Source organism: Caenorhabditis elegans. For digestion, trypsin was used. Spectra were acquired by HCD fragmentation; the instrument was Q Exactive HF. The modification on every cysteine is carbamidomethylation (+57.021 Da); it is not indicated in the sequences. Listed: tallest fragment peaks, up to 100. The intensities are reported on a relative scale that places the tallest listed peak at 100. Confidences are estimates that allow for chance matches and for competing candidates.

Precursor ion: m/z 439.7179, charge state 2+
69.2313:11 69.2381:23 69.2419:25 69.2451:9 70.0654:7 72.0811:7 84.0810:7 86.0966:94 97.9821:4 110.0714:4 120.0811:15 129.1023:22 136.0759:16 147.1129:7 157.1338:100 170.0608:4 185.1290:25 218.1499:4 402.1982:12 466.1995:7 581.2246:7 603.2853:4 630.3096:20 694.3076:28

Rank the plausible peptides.
AILDM[+15.9949]GDK, probability 99%

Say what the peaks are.
84.0810: K-NH3 immonium, 86.0966: L/I immonium, 129.1023: y(1)-H2O+, 147.1129: y(1)+, 157.1338: a(2)+, 185.1290: b(2)+, 402.1982: y(4)-CH4SO+, 466.1995: y(4)+, 581.2246: y(5)+, 630.3096: y(6)-CH4SO+, 694.3076: y(6)+

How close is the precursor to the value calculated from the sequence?
That is an error of -0.3 ppm, since the calculated m/z is 439.7180.